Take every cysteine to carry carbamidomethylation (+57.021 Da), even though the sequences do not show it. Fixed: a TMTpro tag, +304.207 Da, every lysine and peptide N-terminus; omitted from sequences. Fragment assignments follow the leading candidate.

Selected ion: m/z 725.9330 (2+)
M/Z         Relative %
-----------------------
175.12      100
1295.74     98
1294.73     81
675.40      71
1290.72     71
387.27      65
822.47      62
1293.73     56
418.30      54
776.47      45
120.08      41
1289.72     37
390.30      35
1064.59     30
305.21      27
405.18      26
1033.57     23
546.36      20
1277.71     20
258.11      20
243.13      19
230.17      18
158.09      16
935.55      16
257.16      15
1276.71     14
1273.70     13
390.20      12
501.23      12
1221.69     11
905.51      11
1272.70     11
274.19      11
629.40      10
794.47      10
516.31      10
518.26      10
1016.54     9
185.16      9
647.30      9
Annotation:
175.12 y1+
675.40 b3+
387.27 y3+
822.47 b4+
418.30 b1+
776.47 y6+
120.08 immonium F
390.30 a1+
1064.59 b6+
305.21 cleaved tag
405.18 int(QEF)
1033.57 y8+
546.36 b2+
258.11 int(QE)
243.13 int(IE)
158.09 y1-NH3+
935.55 b5+
257.16 y2-NH3+
390.20 int(EFI)
905.51 y7+
274.19 y2+
629.40 y5+
794.47 a4+
516.31 y4+
518.26 int(QEFI)
1016.54 y8-NH3+
Peptide: IQEFIELVR
Match confidence: almost certain
Formula: C61[13C]7H112N14[15N]2O18; Monoisotopic mass: 1449.8516 Da; Precursor error: -0.1 ppm; Matched intensity: 63%; Protein: E3 ubiquitin-protein transferase MAEA (Maea, Q5RKJ1); Observed mass: 1449.851 Da; Stretches of unproven order: none

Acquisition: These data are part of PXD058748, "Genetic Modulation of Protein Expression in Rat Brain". The sample was prepared from Rattus norvegicus. Sample conditions: material: whole brain. The proteins underwent trypsin digestion. Spectra were recorded on Orbitrap Fusion using HCD fragmentation.